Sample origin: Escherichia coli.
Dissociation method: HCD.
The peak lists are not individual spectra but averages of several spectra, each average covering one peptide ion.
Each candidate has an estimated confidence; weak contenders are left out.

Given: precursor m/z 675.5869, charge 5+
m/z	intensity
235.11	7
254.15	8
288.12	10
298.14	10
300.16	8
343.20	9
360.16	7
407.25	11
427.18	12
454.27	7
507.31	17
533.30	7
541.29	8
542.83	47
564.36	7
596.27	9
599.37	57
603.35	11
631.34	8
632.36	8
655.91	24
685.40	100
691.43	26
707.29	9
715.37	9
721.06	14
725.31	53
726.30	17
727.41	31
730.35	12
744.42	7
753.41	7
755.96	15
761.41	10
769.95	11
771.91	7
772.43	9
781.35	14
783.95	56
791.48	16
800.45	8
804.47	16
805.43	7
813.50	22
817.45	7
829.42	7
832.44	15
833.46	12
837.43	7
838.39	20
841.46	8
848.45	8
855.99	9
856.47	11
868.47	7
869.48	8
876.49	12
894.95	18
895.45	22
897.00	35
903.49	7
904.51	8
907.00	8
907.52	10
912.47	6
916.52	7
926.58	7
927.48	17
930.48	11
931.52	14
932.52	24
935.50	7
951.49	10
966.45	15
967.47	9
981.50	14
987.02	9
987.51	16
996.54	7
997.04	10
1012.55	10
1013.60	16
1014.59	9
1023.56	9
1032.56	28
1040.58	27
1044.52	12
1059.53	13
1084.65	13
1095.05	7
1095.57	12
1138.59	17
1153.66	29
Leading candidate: SVREPLSSAILKGDIPEAEAILASIKPAGVVSR
Conf.: 0.99
Elemental formula: C149H257N41O47; Monoisotopic mass: 3372.8981 Da; Matched intensity: 49%; From protein: Probable cyclic di-GMP phosphodiesterase PdeK (pdeK, P37649); Location: 52-84; Protein's organism: Escherichia coli; Residues the ladder does not order: S1-A9, K12-D14, P27-R33
What each peak is: 685.40 -> y7, 599.37 -> y12++, 783.95 -> b15++, 542.83 -> y11++, 897.00 -> b17++, 727.41 -> b14++, 1153.66 -> b11, 1032.56 -> b20++, 1040.58 -> b10, 691.43 -> y14++, 655.91 -> y13++, 932.52 -> b18++, 813.50 -> y8, 507.31 -> y10++, 927.48 -> b9, 791.48 -> y16++, 755.96 -> y15++, 1084.65 -> y11, 427.18 -> PEAE internal, 407.25 -> y8++, 603.35 -> y18+++, 997.04 -> b19++, 298.14 -> PEA internal, 343.20 -> GVVS internal, 1023.56 -> b10-NH3, 855.99 -> y17++, 904.51 -> y18++, 926.58 -> y9